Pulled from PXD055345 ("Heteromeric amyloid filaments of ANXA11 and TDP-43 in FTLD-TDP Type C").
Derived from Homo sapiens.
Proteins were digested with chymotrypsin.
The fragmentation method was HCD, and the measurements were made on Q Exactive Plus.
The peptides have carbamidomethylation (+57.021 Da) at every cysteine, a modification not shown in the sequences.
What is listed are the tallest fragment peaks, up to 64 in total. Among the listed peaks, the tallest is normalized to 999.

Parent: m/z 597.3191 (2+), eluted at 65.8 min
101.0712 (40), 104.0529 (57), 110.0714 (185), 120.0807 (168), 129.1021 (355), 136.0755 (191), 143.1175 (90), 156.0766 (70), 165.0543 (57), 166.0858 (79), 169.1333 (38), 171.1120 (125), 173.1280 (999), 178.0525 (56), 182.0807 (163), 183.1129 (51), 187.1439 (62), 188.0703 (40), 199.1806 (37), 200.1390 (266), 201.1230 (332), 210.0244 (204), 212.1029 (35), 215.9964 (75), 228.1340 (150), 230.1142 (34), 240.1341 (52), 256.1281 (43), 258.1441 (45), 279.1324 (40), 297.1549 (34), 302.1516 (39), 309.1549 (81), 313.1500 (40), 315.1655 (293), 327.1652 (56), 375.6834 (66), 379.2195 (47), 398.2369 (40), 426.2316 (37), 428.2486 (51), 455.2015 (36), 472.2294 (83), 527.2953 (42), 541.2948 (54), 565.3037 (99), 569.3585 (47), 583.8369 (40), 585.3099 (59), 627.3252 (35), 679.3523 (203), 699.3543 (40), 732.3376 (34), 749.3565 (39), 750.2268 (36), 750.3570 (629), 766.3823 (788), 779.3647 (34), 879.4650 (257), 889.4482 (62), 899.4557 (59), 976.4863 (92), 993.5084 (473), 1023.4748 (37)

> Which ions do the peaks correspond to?
m/z 173.1280: a2
m/z 766.3823: y6
m/z 993.5084: y8
m/z 201.1230: b2
m/z 315.1655: b3
m/z 200.1390: int LN-CO
m/z 879.4650: y7
m/z 679.3523: y5
m/z 136.0755: Y immonium
m/z 182.0807: y1
m/z 228.1340: int LN
m/z 565.3037: y4
m/z 976.4863: y8-NH3
m/z 428.2486: b4
m/z 183.1129: b2-H2O
m/z 749.3565: y6-NH3
m/z 297.1549: b3-H2O

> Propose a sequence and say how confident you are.
SLNLSNNRLY - 99%